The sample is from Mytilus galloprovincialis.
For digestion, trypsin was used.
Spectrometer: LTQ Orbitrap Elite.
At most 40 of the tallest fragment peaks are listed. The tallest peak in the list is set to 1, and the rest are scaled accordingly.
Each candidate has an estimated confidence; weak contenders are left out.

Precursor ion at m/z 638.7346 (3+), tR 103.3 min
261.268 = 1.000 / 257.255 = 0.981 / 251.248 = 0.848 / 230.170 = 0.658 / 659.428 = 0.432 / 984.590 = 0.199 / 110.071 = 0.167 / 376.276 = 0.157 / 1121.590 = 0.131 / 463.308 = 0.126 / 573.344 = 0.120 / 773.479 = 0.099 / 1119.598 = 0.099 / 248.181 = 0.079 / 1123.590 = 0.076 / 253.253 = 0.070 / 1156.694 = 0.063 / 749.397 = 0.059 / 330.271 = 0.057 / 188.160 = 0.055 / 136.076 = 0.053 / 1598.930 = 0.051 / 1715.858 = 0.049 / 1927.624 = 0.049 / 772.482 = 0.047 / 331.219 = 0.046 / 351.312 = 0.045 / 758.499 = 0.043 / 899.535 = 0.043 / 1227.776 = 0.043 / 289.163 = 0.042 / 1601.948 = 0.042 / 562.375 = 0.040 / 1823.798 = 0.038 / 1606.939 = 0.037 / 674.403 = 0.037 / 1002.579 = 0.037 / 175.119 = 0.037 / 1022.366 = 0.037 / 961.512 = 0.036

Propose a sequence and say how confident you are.
[+229.1629]-TIEK[+229.1629]PEVPVSK[+229.1629], probability 99%

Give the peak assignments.
376.276	y1
463.308	y2
562.375	y3
659.428	y4
758.499	y5
984.590	y7
331.219	b1
573.344	b3
1156.694	b6
230.170	intact tag

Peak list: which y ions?
y1, y2, y3, y4, y5 and y7.

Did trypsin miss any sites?
No missed cleavages.

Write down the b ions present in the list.
b1, b3 and b6.

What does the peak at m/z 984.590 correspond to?
The m/z 984.590 peak is y7, meaning the last 7 residues (PEVPVSK), charge 1+.